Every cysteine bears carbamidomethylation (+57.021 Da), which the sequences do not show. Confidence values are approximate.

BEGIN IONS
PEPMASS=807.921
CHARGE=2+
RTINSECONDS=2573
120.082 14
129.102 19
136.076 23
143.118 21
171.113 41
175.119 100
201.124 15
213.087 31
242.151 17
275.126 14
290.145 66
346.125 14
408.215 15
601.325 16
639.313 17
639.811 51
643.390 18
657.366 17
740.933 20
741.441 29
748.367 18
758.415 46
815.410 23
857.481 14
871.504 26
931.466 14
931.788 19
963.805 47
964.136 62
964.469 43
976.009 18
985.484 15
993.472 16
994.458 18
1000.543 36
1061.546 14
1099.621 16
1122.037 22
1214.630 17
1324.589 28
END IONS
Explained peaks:
  143.118 a_2+
  171.113 b_2+
  175.119 y_1+
  346.125 internal-TED
  643.390 y_6+
  758.415 y_7+
  871.504 y_8+
  1000.543 y_9+
  1099.621 y_10+
  1214.630 y_11+
Leading candidate: VATEDVEIDGQVIAR
Estimated probability: 0.99
Other possibilities: none found
Modifications: none
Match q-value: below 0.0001
Protein match: Cytochrome P450 (Sca-2) (cytP-450sca-2, Q0RID2)
Neutral mass: 1613.827 Da

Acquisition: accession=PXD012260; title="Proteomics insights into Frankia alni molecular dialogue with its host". The sample analysed here came from Frankia alni ACN14a. For digestion, trypsin was used. The experiment used Q Exactive as its mass spectrometer.